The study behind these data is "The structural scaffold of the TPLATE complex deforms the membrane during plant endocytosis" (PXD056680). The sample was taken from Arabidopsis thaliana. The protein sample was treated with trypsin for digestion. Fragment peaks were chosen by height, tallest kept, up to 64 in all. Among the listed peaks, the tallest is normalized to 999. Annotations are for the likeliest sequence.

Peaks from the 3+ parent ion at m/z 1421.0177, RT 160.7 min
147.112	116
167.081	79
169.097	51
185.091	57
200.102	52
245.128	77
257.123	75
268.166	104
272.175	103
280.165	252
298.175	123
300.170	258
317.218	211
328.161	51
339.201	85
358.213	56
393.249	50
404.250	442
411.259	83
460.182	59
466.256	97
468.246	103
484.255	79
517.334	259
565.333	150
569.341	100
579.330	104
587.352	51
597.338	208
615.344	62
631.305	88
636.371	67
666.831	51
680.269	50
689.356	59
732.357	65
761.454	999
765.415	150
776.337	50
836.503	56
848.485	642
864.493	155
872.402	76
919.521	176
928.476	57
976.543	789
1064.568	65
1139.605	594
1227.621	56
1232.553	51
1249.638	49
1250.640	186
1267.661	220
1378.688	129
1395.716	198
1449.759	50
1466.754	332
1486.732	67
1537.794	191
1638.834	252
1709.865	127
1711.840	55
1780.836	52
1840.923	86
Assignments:
mz,ion
147.112,y1
167.081,int PS-H2O
169.097,int PA
185.091,int PS
200.102,int AQ
245.128,int PF
257.123,int QQ
268.166,int PAV
272.175,a2
280.165,int PSL-H2O
298.175,int PSL
300.170,b2
317.218,y3
328.161,int AQQ
339.201,int PAVA
358.213,int PFL
404.250,y4
468.246,int PAVAE
484.255,b4
517.334,y5
565.333,int PSLPAV
569.341,a5
579.330,b5-H2O
597.338,b5
615.344,int PFLSGL
631.305,int PAVAEY
689.356,y13-H2O 2+
761.454,y7
765.415,b7
836.503,a8
848.485,y8
864.493,b8
919.521,y9
976.543,y10
1064.568,b10
1139.605,y11
1227.621,b11
1249.638,y12-H2O
1250.640,y12-NH3
1267.661,y12
1378.688,y13-NH3
1395.716,y13
1466.754,y14
1486.732,b14
1537.794,y15
1638.834,y16
1709.865,y17
1780.836,b16
1840.923,y18
Interpretation: LWPSLPAVAEYTGTYMYEGSGFMATAAQQYGASPFLSGLK
Reliability: 99%
Mods: none | Chemical formula: C197H286N44O58S2 | Monoisotopic mass: 4260.0224 Da | Mass error: +2.1 ppm | Intensity explained: 91% | Stretches of unproven order: L1-W2, P3-S4, P6-A7, A9-E10, T12-T14, Y15-M16, Y17-F22, P34-F35, G38-L39